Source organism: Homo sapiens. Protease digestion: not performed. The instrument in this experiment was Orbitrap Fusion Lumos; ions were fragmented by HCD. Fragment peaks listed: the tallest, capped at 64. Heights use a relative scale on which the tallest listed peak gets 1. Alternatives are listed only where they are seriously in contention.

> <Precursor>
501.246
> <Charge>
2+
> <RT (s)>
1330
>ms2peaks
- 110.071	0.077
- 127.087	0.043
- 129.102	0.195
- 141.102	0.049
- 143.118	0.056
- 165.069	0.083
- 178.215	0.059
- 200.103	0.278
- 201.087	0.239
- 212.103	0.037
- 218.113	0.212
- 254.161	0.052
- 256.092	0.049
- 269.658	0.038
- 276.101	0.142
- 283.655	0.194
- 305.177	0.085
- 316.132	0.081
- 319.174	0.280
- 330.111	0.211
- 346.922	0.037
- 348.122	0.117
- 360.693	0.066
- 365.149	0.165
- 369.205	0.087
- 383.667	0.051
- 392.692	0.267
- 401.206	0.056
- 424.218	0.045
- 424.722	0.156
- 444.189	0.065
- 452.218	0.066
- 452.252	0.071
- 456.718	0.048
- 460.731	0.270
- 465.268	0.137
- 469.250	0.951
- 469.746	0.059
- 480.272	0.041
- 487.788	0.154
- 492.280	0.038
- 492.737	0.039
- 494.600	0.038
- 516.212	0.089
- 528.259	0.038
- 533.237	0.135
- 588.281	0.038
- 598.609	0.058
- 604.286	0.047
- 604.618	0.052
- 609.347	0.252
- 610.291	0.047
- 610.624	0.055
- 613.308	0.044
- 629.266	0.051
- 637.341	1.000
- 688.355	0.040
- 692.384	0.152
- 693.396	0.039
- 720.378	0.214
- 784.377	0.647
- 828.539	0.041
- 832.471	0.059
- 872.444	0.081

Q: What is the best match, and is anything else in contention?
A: RPTNPAM[Oxidation]QA - near certain, 99%

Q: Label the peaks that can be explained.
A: 637.341 is b6 | 469.250 is b4 | 784.377 is b7 | 319.174 is b6++ | 200.103 is y2-H2O | 392.692 is b7++ | 609.347 is a6 | 201.087 is y2-NH3 | 720.378 is b7-CH4SO | 218.113 is y2 | 283.655 is b5++ | 365.149 is y3 | 276.101 is int. M[Oxidation]Q | 533.237 is y5 | 348.122 is y3-NH3 | 516.212 is y5-NH3 | 316.132 is int. PAM[Oxidation] | 444.189 is int. PAM[Oxidation]Q | 254.161 is b2 | 456.718 is b8++ | 492.737 is precursor-NH3++ | 212.103 is int. NP

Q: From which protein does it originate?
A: Serine/threonine-protein kinase SIK2 (SIK2, Q9H0K1), residues 556 to 564.

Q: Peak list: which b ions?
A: b2, b4, b5, b6, b7 and b8.

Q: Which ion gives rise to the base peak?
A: At m/z 637.341 the ion is b6, which denotes the first 6 residues (RPTNPA), charge 1+.

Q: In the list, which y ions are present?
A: y2, y3 and y5.